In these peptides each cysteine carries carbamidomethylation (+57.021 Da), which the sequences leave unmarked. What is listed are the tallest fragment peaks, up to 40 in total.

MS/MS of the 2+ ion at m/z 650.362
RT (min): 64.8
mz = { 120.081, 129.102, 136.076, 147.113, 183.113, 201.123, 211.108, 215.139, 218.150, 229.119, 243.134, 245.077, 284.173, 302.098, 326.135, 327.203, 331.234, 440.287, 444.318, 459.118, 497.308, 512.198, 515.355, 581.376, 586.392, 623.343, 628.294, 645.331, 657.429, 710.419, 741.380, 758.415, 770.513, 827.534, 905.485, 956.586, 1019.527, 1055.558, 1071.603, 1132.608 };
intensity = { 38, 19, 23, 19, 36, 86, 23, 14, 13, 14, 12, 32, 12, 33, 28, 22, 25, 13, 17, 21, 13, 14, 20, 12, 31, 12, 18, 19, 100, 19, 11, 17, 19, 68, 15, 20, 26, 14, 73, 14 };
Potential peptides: {"EVDEGIAAAILAK": "99%"}
Molecular formula: C57H98N14O20
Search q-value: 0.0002
Stretches of unproven order: E1-V2
Matched peaks: 147.113: y1, 218.150: y2, 331.234: y3, 444.318: y4, 515.355: y5, 586.392: y6, 657.429: y7, 770.513: y8, 827.534: y9, 956.586: y10, 1071.603: y11, 229.119: b2, 129.102: y1-H2O, 211.108: b2-H2O, 326.135: b3-H2O, 512.198: b5-H2O, 201.123: a2, 245.077: int. DE, 302.098: int. DEG, 327.203: int. IAAA

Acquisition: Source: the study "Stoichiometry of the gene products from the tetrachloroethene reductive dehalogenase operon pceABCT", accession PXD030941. Peptides were generated by digestion with trypsin. Spectrometer: Orbitrap Exploris 480.